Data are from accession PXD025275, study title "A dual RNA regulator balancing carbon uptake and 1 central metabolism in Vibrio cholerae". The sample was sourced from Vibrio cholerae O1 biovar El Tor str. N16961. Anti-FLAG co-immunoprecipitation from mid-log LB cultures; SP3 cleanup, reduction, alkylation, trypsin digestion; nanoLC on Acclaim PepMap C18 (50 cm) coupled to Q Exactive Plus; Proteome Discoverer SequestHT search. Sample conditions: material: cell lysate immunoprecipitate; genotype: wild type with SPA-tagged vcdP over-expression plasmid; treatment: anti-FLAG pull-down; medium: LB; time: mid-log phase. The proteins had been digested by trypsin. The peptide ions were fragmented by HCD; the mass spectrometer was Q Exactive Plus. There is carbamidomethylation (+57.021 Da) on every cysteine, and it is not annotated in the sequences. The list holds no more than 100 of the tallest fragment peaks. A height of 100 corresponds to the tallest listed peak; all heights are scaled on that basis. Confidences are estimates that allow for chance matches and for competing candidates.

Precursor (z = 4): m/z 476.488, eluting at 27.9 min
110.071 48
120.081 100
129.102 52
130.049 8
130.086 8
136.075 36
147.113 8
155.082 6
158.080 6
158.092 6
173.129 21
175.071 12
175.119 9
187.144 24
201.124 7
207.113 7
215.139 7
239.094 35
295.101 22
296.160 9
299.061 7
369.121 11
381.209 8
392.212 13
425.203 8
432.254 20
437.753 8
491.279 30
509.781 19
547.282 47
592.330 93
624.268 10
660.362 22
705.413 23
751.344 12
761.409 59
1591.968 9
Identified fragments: y1 175.119, y3 432.254, y4 547.282, y5 660.362, y6 761.409, y6(2+) 381.209, y7(2+) 437.753, y9(2+) 509.781, b6 624.268, y1-NH3 158.092, a2 175.071, internal-SI-CO 173.129, internal-IT-CO 187.144, internal-SI 201.124, internal-IT 215.139, H immonium 110.071, F immonium 120.081
Peptide matches:
1. DSVHGQFNGSITIDKER | high
Modifications: none; Bonds covered: 8 of 16; Organism: Vibrio cholerae